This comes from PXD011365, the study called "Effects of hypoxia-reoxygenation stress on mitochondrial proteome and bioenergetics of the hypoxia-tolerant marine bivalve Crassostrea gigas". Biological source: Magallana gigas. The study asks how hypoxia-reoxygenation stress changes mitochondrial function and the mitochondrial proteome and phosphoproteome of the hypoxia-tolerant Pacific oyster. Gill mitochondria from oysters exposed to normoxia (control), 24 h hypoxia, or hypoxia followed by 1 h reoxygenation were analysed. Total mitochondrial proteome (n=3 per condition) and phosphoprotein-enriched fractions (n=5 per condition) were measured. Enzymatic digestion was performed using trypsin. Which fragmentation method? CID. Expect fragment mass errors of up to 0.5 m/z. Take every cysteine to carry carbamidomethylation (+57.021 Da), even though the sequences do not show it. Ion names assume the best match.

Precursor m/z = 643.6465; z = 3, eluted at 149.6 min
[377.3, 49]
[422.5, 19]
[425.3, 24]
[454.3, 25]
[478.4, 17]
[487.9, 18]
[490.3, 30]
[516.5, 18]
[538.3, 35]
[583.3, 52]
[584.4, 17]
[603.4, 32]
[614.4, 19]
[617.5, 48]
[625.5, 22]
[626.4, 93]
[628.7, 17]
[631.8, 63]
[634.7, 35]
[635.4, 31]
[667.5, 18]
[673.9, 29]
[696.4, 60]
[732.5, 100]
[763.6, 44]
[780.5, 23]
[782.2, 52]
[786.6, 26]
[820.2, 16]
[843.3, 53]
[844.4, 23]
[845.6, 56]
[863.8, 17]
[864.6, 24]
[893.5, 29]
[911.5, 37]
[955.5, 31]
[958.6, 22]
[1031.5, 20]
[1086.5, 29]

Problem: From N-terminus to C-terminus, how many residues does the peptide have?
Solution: 18 amino acid residues.

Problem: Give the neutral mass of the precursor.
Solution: (m/z − 1.00728) × 3 = 1927.918 Da.

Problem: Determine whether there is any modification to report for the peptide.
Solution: None.

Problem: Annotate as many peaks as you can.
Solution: 454.3: y4, 583.3: y5, 696.4: y6, 843.3: y7, 422.5: y7²⁺, 487.9: y8²⁺, 1031.5: y9, 516.5: y9²⁺, 763.6: y14²⁺, 863.8: y16²⁺, 614.4: b6, 955.5: b10, 478.4: b10²⁺, 1086.5: b11, 617.5: b12²⁺, 673.9: b13²⁺, 820.2: b15²⁺, 584.4: y5 13C, 844.4: y7 13C

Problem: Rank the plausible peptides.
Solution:
1) AMSNPLGNIGMFLEYGSK	0.99